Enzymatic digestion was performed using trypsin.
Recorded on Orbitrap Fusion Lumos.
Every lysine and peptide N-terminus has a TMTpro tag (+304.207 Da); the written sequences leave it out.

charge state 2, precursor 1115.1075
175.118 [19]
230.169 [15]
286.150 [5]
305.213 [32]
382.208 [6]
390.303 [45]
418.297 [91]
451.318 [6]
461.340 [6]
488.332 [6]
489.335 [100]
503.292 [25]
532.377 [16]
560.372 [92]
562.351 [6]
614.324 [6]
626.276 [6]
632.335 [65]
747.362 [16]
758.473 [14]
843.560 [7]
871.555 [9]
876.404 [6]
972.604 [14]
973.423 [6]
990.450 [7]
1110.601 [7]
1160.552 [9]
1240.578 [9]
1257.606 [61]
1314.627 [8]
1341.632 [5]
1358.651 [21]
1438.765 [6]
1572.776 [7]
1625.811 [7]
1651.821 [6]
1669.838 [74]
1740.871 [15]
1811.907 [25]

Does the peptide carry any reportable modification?
No modification to report.

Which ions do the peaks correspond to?
175.118: y1, 503.292: y4, 632.335: y5, 747.362: y6, 876.404: y7, 990.450: y8, 1160.552: y10, 1257.606: y11, 1358.651: y12, 1572.776: y14, 1669.838: y15, 1740.871: y16, 1811.907: y17, 418.297: b1, 489.335: b2, 560.372: b3, 758.473: b5, 871.555: b6, 972.604: b7, 286.150: y2-NH3, 614.324: y5-H2O, 973.423: y8-NH3, 1240.578: y11-NH3, 1341.632: y12-NH3, 1651.821: y15-H2O, 390.303: a1, 461.340: a2, 532.377: a3, 843.560: a6, 382.208: PGLN internal, 626.276: PGLNED internal, 305.213: tag ion

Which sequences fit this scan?
IAAPTITPGLNEDESLQR, 0.99